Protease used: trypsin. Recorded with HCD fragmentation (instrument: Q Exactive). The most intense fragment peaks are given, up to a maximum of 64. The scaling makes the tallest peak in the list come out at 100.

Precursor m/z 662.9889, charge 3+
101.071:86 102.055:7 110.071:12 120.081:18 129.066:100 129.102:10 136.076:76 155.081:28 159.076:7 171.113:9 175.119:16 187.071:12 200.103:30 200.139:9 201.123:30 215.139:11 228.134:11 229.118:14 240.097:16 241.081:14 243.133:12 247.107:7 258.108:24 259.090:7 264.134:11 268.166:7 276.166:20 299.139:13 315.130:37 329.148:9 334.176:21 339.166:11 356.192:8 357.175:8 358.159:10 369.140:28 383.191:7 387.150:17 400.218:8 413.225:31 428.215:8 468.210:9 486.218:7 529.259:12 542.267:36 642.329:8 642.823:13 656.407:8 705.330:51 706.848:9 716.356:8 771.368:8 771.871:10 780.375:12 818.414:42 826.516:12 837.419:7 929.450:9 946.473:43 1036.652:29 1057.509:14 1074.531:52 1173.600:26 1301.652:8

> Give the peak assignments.
m/z 175.119: y1 +R
m/z 276.166: y2 +T
m/z 413.225: y3 +H
m/z 542.267: y4 +E
m/z 705.330: y5 +Y
m/z 818.414: y6 +L
m/z 946.473: y7 +Q
m/z 1074.531: y8 +Q
m/z 1173.600: y9 +V
m/z 1301.652: y10 +Q
m/z 780.375: y12++ +EE
m/z 129.066: b2 +GA
m/z 200.103: b3 +A
m/z 315.130: b4 +D
m/z 428.215: b5 +I
m/z 929.450: y7-NH3
m/z 1057.509: y8-NH3
m/z 529.259: y8-NH3++
m/z 642.329: y10-H2O++
m/z 642.823: y10-NH3++
m/z 706.848: y11-H2O++
m/z 771.368: y12-H2O++
m/z 101.071: a2
m/z 400.218: a5
m/z 159.076: AD-CO internal
m/z 187.071: AD internal
m/z 200.139: QV-CO internal
m/z 201.123: DI-CO internal
m/z 215.139: IE-CO internal
m/z 228.134: QV internal
m/z 229.118: DI internal
m/z 240.097: EQ-H2O internal
m/z 241.081: EE-H2O internal
m/z 243.133: IE internal
m/z 258.108: EQ internal
m/z 259.090: EE internal
m/z 339.166: EQV-H2O internal
m/z 356.192: QVQ internal
m/z 357.175: EQV internal
m/z 358.159: DIE internal
m/z 369.140: EEQ-H2O internal
m/z 387.150: EEQ internal
m/z 486.218: EEQV internal
m/z 102.055: immonium E
m/z 110.071: immonium H
m/z 136.076: immonium Y
m/z 771.871: y12-H2O++ isotope

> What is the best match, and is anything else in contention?
GAADIEEQVQQLYEHTR (0.99)

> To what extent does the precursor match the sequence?
The computed m/z is 662.9887; the error is therefore +0.3 ppm.